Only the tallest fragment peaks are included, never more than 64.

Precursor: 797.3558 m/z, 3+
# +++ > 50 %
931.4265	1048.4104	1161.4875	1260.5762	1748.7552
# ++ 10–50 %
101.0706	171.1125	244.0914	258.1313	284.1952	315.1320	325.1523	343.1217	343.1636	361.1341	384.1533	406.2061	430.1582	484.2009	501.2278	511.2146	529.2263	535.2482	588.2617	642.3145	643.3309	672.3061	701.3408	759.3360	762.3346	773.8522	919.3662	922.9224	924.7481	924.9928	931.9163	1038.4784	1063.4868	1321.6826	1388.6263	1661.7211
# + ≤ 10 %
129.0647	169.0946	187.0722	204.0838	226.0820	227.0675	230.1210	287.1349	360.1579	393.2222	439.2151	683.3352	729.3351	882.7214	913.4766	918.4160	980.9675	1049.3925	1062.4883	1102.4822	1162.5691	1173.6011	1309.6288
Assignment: GEQDVISDGTQVLEC(+57.02)SHEGSSR
Confidence: 0.99
Could also be: none found
Formula: C94H152N30O41S
Theoretical neutral mass: 2389.0452 Da
Precursor error: +0.2 ppm
Explained intensity: 67%
Bonds covered: 16 of 21
Neutral mass: 2389.046 Da
Stretches of unproven order: G1-E2, G9-T10, G19-R22
Marked peaks:
ion	m/z
imm(Q)	101.07
b2	187.07
int. QD	244.09
a3	287.13
b3	315.13
int. QDV	343.16
int. SDGT	361.13
y4	406.21
b4	430.16
a5	501.23
b5-H2O	511.21
b5	529.23
y5	535.25
b6	642.31
y6	672.31
b7	729.34
y7	759.34
y14^2	773.85
y8	919.37
y17-NH3^2	922.92
y17^2	931.43
y18^2	980.97
y19^2	1038.48
y9	1048.41
y20^2	1102.48
y10	1161.49
y11	1260.58
y12	1388.63
y15	1661.72
y16	1748.76

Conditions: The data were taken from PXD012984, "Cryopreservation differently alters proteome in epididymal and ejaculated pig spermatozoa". Source organism: Sus scrofa domesticus. The study compares the proteome of fresh and frozen-thawed boar spermatozoa taken from the cauda epididymis and from the ejaculate of the same boars, which differ in how well they survive freezing. Four sperm sources (fresh and frozen-thawed, epididymal and ejaculated) were quantified by SWATH with three technical replicates each. The sample: material: spermatozoa. Proteins were digested with trypsin. The peptides were measured on TripleTOF 5600.